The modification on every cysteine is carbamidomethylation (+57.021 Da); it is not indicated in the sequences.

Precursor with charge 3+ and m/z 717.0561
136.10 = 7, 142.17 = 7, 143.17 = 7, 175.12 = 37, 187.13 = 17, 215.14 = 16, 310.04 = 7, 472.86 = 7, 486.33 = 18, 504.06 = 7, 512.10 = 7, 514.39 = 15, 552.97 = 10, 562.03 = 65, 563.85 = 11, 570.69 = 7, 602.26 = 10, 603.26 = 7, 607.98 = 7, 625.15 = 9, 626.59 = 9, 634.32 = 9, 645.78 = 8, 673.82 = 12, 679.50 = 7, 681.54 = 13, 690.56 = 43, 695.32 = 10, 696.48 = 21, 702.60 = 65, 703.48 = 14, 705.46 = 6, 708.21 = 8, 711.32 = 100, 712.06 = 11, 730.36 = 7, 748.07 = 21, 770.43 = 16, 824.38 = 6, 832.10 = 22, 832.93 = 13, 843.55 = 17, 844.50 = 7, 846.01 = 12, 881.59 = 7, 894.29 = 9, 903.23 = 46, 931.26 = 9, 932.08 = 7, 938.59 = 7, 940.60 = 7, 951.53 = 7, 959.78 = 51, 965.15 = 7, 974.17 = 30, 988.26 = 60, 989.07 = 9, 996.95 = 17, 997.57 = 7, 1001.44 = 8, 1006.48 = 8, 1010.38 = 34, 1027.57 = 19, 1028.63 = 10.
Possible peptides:
* ITINGRDQEVYFARPTLR, probability 0.99
Formula: C95H153N29O28
Calculated monoisotopic mass: 2148.1440 Da
Mass error: +1.2 ppm
Share of listed intensity explained: 49%
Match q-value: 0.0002
Precursor neutral mass: 2148.146 Da
Residues whose order the peaks leave open: I1-T2, I3-R6, Y11-R14, P15-L17
Interpreted peaks: immonium Y 136.10 | y1 175.12 | a2 187.13 | b2 215.14 | y4 486.33 | b9²⁺ 514.39 | y9-H2O²⁺ 552.97 | y9²⁺ 562.03 | b10²⁺ 563.85 | y10²⁺ 626.59 | y11-H2O²⁺ 681.54 | y11²⁺ 690.56 | y6-NH3 696.48 | prec-H2O³⁺ 711.32 | y12²⁺ 748.07 | b7 770.43 | y7-NH3 843.55 | y7-NH3 M+1 844.50 | b17²⁺ 988.26 | y8-NH3 1006.48 | b9 1027.57 | b9 M+1 1028.63

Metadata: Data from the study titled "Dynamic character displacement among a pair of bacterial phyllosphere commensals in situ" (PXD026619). The study's record names Rhizobium sp. Leaf68 and Sphingomonas sp. Leaf257. Proteins were proteolysed with trypsin. Spectra were recorded on Orbitrap Fusion using HCD fragmentation. Fragment tolerance: 0.5 m/z.